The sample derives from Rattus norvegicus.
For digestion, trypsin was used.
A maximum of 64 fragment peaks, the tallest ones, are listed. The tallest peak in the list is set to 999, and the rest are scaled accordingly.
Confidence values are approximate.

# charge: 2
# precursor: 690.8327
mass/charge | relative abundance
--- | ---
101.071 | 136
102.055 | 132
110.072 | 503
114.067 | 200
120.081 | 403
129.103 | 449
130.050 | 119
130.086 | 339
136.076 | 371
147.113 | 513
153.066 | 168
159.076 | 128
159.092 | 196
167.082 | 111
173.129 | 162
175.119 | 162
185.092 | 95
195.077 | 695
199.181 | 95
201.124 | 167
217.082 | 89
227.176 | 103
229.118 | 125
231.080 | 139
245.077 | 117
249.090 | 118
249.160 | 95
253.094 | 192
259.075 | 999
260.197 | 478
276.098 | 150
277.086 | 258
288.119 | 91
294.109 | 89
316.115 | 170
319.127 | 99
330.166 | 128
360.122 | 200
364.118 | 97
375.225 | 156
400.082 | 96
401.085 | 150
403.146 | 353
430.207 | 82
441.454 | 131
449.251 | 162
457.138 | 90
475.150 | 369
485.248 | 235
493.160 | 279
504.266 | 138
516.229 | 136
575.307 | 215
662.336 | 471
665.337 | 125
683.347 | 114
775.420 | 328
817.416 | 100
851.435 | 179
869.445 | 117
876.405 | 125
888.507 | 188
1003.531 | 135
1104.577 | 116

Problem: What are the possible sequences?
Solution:
#1 [+42.0106]-SM[+15.9949]TDLLSAEDIK | 0.99

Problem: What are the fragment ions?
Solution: [(259.08, "b2-H2O"), (147.11, "y1"), (260.20, "y2"), (662.34, "y6"), (129.10, "y1-H2O"), (475.15, "b4-H2O"), (403.15, "internal SAED"), (130.09, "y1-NH3"), (775.42, "y7"), (493.16, "b4"), (277.09, "b2"), (575.31, "y5"), (360.12, "b3-H2O"), (888.51, "y8"), (316.12, "internal AED"), (201.12, "internal LS"), (173.13, "internal LS-CO"), (375.23, "y3"), (504.27, "y4"), (1003.53, "y9"), (102.06, "a1"), (159.08, "internal SA"), (330.17, "internal TDL"), (229.12, "internal DL"), (130.05, "b1"), (249.09, "a2"), (245.08, "internal ED"), (1104.58, "y10"), (227.18, "internal LL"), (364.12, "internal M[+15.9949]TD"), (199.18, "internal LL-CO"), (288.12, "internal SAE"), (217.08, "internal TD")]

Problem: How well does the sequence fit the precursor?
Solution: The error is +1.3 ppm relative to the theoretical m/z of 690.8318.

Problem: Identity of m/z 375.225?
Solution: For m/z 375.225, the assignment is y3: the last 3 residues (DIK), charge 1+.

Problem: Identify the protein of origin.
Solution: Parvalbumin alpha (Pvalb, P02625), residues 2 to 13.

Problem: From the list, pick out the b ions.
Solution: b1, b2 and b4.